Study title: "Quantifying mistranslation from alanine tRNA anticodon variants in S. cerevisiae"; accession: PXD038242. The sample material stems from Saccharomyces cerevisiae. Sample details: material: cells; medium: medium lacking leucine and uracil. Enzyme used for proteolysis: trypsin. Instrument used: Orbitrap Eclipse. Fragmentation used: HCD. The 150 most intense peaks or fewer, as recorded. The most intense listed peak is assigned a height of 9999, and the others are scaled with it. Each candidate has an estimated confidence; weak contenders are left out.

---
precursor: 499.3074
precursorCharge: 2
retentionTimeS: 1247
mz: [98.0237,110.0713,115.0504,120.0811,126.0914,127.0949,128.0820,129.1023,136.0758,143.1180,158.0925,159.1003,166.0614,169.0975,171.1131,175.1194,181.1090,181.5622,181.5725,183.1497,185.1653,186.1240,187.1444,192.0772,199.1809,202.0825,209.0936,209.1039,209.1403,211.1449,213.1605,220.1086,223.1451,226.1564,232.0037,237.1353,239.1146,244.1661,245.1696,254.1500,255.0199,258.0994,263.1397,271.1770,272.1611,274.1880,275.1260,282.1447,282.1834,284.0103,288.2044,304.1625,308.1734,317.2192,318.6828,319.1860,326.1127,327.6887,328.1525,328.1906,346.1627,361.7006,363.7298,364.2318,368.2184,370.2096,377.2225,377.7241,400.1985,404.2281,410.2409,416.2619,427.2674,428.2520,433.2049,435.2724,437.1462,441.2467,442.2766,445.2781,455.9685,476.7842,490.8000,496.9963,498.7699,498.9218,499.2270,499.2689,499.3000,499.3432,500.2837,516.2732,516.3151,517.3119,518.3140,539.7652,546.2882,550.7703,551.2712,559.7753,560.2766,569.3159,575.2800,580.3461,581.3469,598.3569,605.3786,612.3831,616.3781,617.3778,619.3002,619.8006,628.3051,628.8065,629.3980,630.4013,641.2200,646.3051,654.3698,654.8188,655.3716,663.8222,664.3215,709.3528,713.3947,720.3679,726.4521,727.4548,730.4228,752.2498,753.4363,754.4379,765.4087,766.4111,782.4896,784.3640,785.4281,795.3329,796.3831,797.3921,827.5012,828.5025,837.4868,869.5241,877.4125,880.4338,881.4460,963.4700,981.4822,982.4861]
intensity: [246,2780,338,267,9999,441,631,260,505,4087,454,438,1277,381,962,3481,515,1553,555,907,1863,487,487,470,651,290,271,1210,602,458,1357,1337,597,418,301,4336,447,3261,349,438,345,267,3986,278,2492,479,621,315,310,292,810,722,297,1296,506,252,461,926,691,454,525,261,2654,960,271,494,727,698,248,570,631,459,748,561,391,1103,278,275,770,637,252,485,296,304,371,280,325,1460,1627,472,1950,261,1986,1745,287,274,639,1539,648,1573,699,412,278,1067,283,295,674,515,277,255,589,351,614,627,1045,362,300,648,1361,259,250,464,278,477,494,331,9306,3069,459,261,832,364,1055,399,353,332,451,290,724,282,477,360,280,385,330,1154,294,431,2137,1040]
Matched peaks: y2 (317.2192) | y3 (445.2781) | y4 (516.3151) | y5 (629.3980) | y6 (726.4521) | y6++ (363.7298) | y7 (827.5012) | b2 (272.1611) | y1-H2O (171.1131) | y3-H2O (427.2674) | y3-NH3 (428.2520) | b2-H2O (254.1500) | a1 (143.1180) | a2 (244.1661) | int. PLA (282.1834) | int. PLAQ (410.2409) | imm. K(ac)-NH3 (126.0914) | imm. K(ac)-NH3 M+1 (127.0949) | a2 M+1 (245.1696) | y6++ M+1 (364.2318) | y5 M+1 (630.4013) | y6 M+1 (727.4548) | y7 M+1 (828.5025)
Top hit: K(ac)TPLAQKK(ac) [60%]; alternatively K(ac)TPLAQK(ac)K [30%]
From protein: Large ribosomal subunit protein uL3 (RPL3, P14126) | Protein positions: 168-175